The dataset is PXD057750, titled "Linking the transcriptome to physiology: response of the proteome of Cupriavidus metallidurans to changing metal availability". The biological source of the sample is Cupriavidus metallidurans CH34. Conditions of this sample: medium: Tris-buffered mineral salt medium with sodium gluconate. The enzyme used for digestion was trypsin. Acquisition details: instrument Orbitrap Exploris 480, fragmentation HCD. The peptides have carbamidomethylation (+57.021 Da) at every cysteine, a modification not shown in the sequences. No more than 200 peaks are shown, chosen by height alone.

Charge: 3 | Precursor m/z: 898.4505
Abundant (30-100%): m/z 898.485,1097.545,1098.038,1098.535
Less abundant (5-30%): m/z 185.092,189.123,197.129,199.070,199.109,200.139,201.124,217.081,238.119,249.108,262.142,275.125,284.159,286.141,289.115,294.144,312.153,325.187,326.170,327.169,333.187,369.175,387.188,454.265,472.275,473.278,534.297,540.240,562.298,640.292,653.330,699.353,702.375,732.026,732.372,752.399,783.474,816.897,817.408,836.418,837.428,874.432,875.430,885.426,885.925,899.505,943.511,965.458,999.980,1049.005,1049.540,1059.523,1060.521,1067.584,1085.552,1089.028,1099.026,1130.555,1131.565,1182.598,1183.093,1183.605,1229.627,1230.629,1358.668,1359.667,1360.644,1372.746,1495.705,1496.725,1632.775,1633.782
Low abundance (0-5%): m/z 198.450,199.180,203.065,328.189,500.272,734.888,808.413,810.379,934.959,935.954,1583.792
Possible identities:
* ESLGIPVEVHHHEVAGQGQNEIGTR, 99%
Modified residues: none
Theoretical neutral mass: 2692.3317 Da
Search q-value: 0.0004
Cleavage: one end was not made by the enzyme
Residues whose order the peaks leave open: E1-S2, V7-E8, G16-Q17, G18-I22, G23-R25
Marked peaks: y20++ isotope = 1098.038, y20++ = 1097.545, y20++ 2nd isotope = 1098.535, b4-H2O = 369.175, y14 = 1495.705, b4 = 387.188, b3-H2O = 312.153, y13 isotope = 1359.667, y15 = 1632.775, y11 = 1130.555, y15 isotope = 1633.782, internal-PVEVHH = 699.353, y15++ = 816.897, y22++ isotope = 1183.093, y13 = 1358.668, a5 = 472.275, internal-PVEVH = 562.298, y10 = 1059.523, y12 = 1229.627, y20-NH3++ = 1089.028, internal-PV = 197.129, y22++ = 1182.598, y11 isotope = 1131.565, y16++ = 885.426, b2 = 217.081, b2-H2O = 199.070, y12 isotope = 1230.629, y10 isotope = 1060.521, y8 = 874.432, y16++ isotope = 885.925, internal-PVE = 326.170, internal-SL = 201.124, y19++ = 1049.005, internal-HH = 275.125, y8 isotope = 875.430, y3 = 333.187, a5 isotope = 473.278, y17++ = 934.959, b5 = 500.272, internal-VEV = 328.189